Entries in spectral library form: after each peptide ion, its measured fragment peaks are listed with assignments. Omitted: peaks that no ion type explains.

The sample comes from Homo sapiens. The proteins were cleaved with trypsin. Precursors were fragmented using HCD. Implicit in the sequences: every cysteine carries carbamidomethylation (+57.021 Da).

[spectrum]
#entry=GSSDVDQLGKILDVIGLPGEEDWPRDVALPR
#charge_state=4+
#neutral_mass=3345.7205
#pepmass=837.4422
175.120;2 "y1"
186.125;5 "int GK"
187.109;3 "int DV-CO"
215.104;3 "int DV"
255.147;4 "y2-NH3"
272.173;4 "y2"
328.189;3 "int LDV"
342.204;3 "int ILD"
347.121;3 "b4"
428.179;2 "b5-H2O"
446.191;6 "b5"
462.277;2 "y8²⁺"
528.195;5 "int PGEED"
546.277;15 "y14³⁺"
612.830;3 "y10²⁺"
664.841;11 "b13²⁺"
677.353;5 "y11²⁺"
705.372;3 "b14-H2O²⁺"
714.377;4 "b14²⁺"
714.876;4 "b14²⁺ iso1"
770.384;7 "y13²⁺"
784.351;2 "b8-H2O"
799.432;4 "b16²⁺"
802.357;4 "b8"
810.398;3 "y14-NH3²⁺"
818.911;100 "y14²⁺"
859.376;2 "b9"
875.455;11 "y15²⁺"
903.965;72 "y16²⁺"
960.507;23 "y17²⁺"
961.009;30 "y17²⁺ iso1"
987.479;4 "b10"
1010.042;5 "y18²⁺"
1067.555;9 "y19²⁺"
1068.057;14 "y19²⁺ iso1"
1100.562;6 "b11"
1109.622;4 "y9"
1124.098;3 "y20²⁺"
1328.677;6 "b13"
1427.743;4 "b14"
Estimated probability: 0.99

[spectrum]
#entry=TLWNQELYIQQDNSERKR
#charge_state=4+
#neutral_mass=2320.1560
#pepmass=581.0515
136.077;36 "Imm-Y"
159.093;12 "Imm-W"
187.146;37 "a2"
215.141;15 "b2"
242.152;2 "int IQ"
249.162;7 "int LY-CO"
258.110;2 "int QE"
277.157;3 "int LY"
301.132;5 "int WN"
372.154;3 "int NQE"
387.534;2 "y9³⁺"
395.223;7 "y6²⁺"
401.222;3 "b3"
425.228;10 "y10³⁺"
452.735;7 "y7²⁺"
459.318;2 "y3"
479.584;10 "y11³⁺"
508.250;4 "y8-NH3²⁺"
515.265;4 "b4"
516.766;30 "y8²⁺"
558.232;3 "int WNQE"
571.791;8 "y9-H2O²⁺"
572.286;17 "y9-NH3²⁺"
626.301;4 "b5-NH3"
628.828;3 "y10-NH3²⁺"
637.340;78 "y10²⁺"
640.991;2 "y15³⁺"
643.325;9 "b5"
703.022;14 "y16³⁺"
710.361;6 "y11-NH3²⁺"
718.872;100 "y11²⁺"
754.358;4 "b6-H2O"
755.344;7 "b6-NH3"
772.369;23 "b6"
775.414;33 "y12²⁺"
839.935;11 "y13²⁺"
867.442;5 "b7-H2O"
868.433;9 "b7-NH3"
885.453;12 "b7"
895.456;2 "y14-NH3²⁺"
903.966;7 "y14²⁺"
960.988;4 "y15²⁺"
1030.511;3 "b8-H2O"
1031.498;4 "b8-NH3"
1048.520;7 "b8"
Estimated probability: 0.99